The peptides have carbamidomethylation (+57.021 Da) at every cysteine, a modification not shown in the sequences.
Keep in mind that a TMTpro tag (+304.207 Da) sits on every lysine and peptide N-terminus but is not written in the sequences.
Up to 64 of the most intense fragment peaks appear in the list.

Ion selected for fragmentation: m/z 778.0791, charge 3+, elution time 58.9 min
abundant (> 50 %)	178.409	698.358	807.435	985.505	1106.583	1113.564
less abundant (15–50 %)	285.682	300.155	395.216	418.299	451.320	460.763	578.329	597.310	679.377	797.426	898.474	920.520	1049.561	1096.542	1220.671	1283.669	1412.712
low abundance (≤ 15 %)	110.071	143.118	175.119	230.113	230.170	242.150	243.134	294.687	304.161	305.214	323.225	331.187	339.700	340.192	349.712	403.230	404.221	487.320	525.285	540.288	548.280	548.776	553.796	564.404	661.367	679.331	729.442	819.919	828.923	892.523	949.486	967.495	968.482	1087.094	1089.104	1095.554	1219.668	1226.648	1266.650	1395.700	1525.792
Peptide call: LCTQLEGLQSTVTGHVER (99%)
Modified residues: only the fixed ones; Share of listed intensity explained: 73%; Cleavages seen: 17 of 17; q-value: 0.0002; Protein match: Enhancer of mRNA-decapping protein 4 (EDC4, Q6P2E9); Organism: Homo sapiens; Neutral mass: 2331.215 Da; Order not shown by the fragments: none
Explained peaks: 110.071 is immonium H; 175.119 is y1; 230.113 is int TQ; 242.150 is int QL; 243.134 is int LE; 300.155 is int LEG; 304.161 is y2; 305.214 is tag ion; 403.230 is y3; 418.299 is b1; 540.288 is y4; 548.280 is y10-H2O^2; 548.776 is y10-NH3^2; 578.329 is b2; 597.310 is y5; 661.367 is b3-H2O; 679.377 is b3; 698.358 is y6; 797.426 is y7; 807.435 is b4; 892.523 is a5; 898.474 is y8; 920.520 is b5; 967.495 is y9-H2O; 968.482 is y9-NH3; 985.505 is y9; 1049.561 is b6; 1095.554 is y10-H2O; 1096.542 is y10-NH3; 1106.583 is b7; 1113.564 is y10; 1219.668 is b8; 1220.671 is b8 isotope; 1226.648 is y11; 1266.650 is y12-NH3; 1283.669 is y12; 1412.712 is y13; 1525.792 is y14

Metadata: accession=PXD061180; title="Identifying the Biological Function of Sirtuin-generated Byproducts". Sample organism: Homo sapiens. Sample details: strain: HCT116; material: cell lysate; extract: soluble fraction after 48-58 °C heat gradient; multiplexed treatments: water control, O-acetyl-ADP-ribose, ADP-ribose, nicotinamide, NAD, AMP (1 mM each). Digested with trypsin. Mass spectrometer Orbitrap Fusion Lumos, fragmentation HCD.